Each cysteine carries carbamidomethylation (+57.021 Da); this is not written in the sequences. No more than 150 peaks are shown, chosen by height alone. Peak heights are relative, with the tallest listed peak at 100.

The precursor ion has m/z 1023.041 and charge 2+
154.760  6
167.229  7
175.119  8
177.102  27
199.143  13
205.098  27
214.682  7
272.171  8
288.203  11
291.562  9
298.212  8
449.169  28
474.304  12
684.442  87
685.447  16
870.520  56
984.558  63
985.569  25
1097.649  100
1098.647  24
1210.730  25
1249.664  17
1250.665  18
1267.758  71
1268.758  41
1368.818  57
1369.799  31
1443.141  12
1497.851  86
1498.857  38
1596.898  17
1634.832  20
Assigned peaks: y1 +R = 175.119, y2 +L = 288.203, y4 +SV = 474.304, y6 +PL = 684.442, y7 +W = 870.520, y8 +N = 984.558, y9 +L = 1097.649, y10 +I = 1210.730, y11 +G = 1267.758, y12 +T = 1368.818, y13 +E = 1497.851, y14 +V = 1596.898, b2 +GF = 205.098, b4 +ED = 449.169, a2 = 177.102, y6 13C = 685.447, y8 13C = 985.569, y9 13C = 1098.647, y11 13C = 1268.758, y13 13C = 1498.857
Candidate: GFEDVETGILNWPLSVLR
Certainty: 0.99
Mods: none
Monoisotopic mass: 2044.0629 Da
Explained intensity: 84%
Bond coverage: 13 of 17
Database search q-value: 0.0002
Protein match: Galactose-1-phosphate uridylyltransferase (galT, B0MBH9)
Measured neutral mass: 2044.067 Da
Residues the ladder does not order: G1-F2, E3-D4, P13-L14, S15-V16

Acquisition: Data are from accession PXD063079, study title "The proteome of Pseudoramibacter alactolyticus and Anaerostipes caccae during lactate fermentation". Species listed for the study: Anaerostipes caccae and Pseudoramibacter alactolyticus. For digestion, trypsin was used. The spectra come from Q Exactive, and fragmentation was by HCD.